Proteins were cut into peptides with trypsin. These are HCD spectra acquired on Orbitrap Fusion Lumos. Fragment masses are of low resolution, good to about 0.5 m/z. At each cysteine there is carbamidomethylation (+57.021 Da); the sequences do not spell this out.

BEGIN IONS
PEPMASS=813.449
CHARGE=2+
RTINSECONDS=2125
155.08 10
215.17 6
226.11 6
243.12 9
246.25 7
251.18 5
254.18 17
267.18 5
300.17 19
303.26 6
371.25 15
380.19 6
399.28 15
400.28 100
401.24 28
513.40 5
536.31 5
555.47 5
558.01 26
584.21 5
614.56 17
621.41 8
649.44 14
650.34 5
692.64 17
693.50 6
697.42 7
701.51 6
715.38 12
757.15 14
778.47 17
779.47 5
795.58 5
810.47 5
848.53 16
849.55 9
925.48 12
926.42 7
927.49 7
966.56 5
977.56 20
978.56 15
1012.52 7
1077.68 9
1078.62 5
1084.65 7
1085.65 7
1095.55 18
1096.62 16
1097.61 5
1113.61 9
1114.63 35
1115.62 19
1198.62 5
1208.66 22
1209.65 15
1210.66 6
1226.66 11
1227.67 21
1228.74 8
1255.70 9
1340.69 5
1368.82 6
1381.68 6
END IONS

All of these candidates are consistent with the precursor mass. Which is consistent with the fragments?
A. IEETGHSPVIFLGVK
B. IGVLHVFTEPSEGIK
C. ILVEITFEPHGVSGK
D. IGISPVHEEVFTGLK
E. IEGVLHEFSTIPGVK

The answer is E, IEGVLHEFSTIPGVK.

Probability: 0.99
What each peak is:
400.28	y4
1114.63	y10
401.24	y4 M+1
558.01	y10 2+
1208.66	b11-H2O
1227.67	y11
977.56	y9
300.17	b3
1115.62	y10 M+1
1095.55	b10-H2O
778.47	b7
692.64	y13 2+
614.56	y6 or y11 2+
848.53	y8
371.25	a4
978.56	y9 M+1
399.28	b4
757.15	y14 2+
649.44	b6
925.48	b8
1226.66	b11
243.12	b2
849.55	y8 M+1
1113.61	b10
1228.74	y11 M+1
621.41	a6
1085.65	a10
1012.52	b9
246.25	y2
926.42	b8 M+1
701.51	y7
303.26	y3
215.17	a2
226.11	b2-NH3
513.40	y5
650.34	b6 M+1
779.47	b7 M+1
1198.62	a11